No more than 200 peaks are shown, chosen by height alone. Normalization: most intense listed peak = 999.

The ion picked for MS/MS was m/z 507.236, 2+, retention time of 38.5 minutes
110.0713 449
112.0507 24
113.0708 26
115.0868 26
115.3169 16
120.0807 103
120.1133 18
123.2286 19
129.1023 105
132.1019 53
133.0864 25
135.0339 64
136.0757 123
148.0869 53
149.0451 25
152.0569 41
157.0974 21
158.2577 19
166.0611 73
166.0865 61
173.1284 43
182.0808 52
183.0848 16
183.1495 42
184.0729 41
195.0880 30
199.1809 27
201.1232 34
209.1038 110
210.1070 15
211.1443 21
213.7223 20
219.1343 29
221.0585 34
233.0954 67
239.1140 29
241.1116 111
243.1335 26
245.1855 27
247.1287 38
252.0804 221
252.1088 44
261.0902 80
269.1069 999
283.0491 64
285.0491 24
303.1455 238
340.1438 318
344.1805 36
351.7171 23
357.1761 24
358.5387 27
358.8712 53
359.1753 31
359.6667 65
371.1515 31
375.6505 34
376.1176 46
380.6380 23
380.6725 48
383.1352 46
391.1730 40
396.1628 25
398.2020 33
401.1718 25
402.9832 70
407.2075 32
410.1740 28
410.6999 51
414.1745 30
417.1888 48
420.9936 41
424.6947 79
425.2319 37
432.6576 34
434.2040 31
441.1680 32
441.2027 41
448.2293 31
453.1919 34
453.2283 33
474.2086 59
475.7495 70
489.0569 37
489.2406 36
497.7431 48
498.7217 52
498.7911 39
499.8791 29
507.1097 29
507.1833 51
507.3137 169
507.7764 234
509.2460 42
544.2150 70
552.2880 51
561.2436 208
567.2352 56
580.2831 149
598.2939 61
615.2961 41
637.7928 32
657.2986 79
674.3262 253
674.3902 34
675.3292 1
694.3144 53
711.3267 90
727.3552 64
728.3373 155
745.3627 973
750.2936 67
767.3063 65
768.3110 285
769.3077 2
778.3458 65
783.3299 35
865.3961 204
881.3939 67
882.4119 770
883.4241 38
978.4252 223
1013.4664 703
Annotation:
| m/z | ion |
|---|---|
| 166.0865 | y1 |
| 303.1455 | y2 |
| 417.1888 | y3 |
| 474.2086 | y4 |
| 561.2436 | y5 |
| 674.3262 | y6 |
| 745.3627 | y7 |
| 269.1069 | b2 |
| 340.1438 | b3 |
| 453.2283 | b4 |
| 711.3267 | b7 |
| 424.6947 | b8++ |
| 544.2150 | y5-NH3 |
| 657.2986 | y6-NH3 |
| 727.3552 | y7-H2O |
| 728.3373 | y7-NH3 |
| 865.3961 | y8-NH3 |
| 241.1116 | a2 |
| 425.2319 | a4 |
| 498.7217 | p-NH3++ |
| 1013.4664 | p |
| 173.1284 | internal IS-CO |
| 201.1232 | internal IS |
| 209.1038 | internal HA |
| 252.1088 | internal NH |
| 396.1628 | internal SGNH |
| 110.0713 | imm H |
| 120.0807 | imm F |
| 210.1070 | internal HA M+1 |
| 675.3292 | y6 M+1 |
Match: MHAISGNHF
Confidence: 0.99
Could also be: nothing close
Mods: none | Calculated mass: 1012.4549 Da | Matched intensity: 51% | Backbone bonds with an ion: 7 of 8 | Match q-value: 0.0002 | Protein match: Disrupted in schizophrenia 1 protein (DISC1, Q9NRI5) | Position in protein: 593-601

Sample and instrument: The material is from Homo sapiens. Experimental condition: material: primary tumor tissue (colon); clinical group: colorectal adenocarcinoma; extract: HLA class I peptides (W6/32 immunoprecipitation). Protease: none. MS/MS acquired on Orbitrap Ascend.